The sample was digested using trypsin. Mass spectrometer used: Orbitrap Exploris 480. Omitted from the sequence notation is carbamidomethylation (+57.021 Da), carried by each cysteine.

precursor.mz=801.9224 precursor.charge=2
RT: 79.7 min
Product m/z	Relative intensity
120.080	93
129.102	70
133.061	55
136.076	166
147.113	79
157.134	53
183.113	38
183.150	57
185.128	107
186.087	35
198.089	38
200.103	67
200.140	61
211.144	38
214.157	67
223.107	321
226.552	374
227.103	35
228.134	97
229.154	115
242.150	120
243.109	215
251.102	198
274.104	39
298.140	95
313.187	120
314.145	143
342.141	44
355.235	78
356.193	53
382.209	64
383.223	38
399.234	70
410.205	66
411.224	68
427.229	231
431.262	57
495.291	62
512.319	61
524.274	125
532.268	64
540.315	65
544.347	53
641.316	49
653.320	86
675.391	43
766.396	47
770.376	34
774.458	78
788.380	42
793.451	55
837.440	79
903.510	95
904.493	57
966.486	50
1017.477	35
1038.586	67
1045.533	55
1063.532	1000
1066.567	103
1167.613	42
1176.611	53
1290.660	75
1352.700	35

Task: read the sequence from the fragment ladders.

The neutral mass calculated from the precursor m/z 801.9224 and charge 2+ is 1601.830 Da.

Reading the y ions from the C-terminus, with water plus a proton (19.018) as the start:
y1 147.113: +128.095 = K
y(n) 524.274: +377.161 = an unread stretch
y(n) 653.320: +129.046 = E
y(n) 966.486: +313.166 = an unread stretch
y(n) 1063.532: +97.046 = P
y(n) 1176.611: +113.079 = L/I
y(n) 1290.660: +114.049 = N
What remains between the final y ion and the whole peptide (MH+)? 312.18 = an unread stretch

From a start of one proton (1.007), the b ions read from the N-terminal end:
b2 185.128: +184.121 = tentatively A + L/I, order unknown
b3 313.187: +128.059 = Q
b4 427.229: +114.042 = N
b5 540.315: +113.086 = L/I
b7 766.396: +226.081 = tentatively E + P, order unknown
b8 837.440: +71.044 = A

b 766.396 plus y 966.486 differs from the neutral mass plus two protons by 129.04 = E
b 837.440 plus y 653.320 differs from the neutral mass plus two protons by 113.08 = L/I

The steps fix [gap 184.121]QNLPEALE[gap 377.161]K, where a mass stands for residues that they leave open. L = Leu or Ile.

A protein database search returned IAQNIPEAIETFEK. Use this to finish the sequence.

184.121 Da is IA, whose residues add up to 184.121.
377.161 Da is TFE, whose residues add up to 377.159.
Its calculated mass is 1601.830 Da, and the precursor gives 1601.830.

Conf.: 0.99
Assignments: 147.113 y1, 524.274 y4, 653.320 y5, 966.486 y8, 1063.532 y9, 532.268 y9 2+, 1176.611 y10, 1290.660 y11, 185.128 b2, 313.187 b3, 427.229 b4, 540.315 b5, 766.396 b7, 837.440 b8, 129.102 y1-H2O, 1045.533 y9-H2O, 410.205 b4-NH3, 157.134 a2, 399.234 a4, 512.319 a5, 298.140 int. PEA, 314.145 int. AQN, 356.193 int. QNI, 411.224 int. IPEA, 641.316 int. PEAIET, 120.080 imm(F)